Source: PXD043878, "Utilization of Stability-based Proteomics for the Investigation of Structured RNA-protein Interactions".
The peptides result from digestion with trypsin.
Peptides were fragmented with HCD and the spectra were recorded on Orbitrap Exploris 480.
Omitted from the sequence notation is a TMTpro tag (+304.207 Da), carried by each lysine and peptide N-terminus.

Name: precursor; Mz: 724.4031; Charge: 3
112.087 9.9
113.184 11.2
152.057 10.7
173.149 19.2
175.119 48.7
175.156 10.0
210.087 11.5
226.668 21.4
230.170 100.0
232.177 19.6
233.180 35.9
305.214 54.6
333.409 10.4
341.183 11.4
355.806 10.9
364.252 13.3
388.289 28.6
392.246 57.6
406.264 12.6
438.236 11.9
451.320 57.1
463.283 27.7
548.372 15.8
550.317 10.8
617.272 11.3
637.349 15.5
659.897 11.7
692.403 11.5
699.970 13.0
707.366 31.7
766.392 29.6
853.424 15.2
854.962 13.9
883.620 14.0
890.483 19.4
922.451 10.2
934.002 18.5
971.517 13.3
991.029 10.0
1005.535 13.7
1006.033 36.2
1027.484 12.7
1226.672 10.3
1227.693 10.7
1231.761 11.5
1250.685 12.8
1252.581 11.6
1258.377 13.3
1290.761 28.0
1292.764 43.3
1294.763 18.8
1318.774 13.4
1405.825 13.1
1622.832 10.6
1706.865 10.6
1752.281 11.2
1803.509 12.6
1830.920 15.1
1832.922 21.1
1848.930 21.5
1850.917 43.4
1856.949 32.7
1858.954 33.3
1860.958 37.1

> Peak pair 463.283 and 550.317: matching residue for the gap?
The gap equals 87.034 and corresponds to serine (S), which has a residue mass of 87.032.

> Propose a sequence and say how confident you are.
SASSESSSSSSKK (confidence 0.99)

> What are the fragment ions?
305.214 intact tag; 364.252 a1; 392.246 b1; 451.320 y1; 463.283 b2; 550.317 b3; 637.349 b4; 659.897 y7 2+; 766.392 b5; 853.424 b6; 854.962 y11 2+; 883.620 y2; 890.483 y12 2+; 922.451 b7-H2O; 1027.484 b8; 1231.761 y6; 1318.774 y7; 1405.825 y8

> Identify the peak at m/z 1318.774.
The peak at m/z 1318.774 comes from y7, that is, the last 7 residues (SSSSSKK), charge 1+.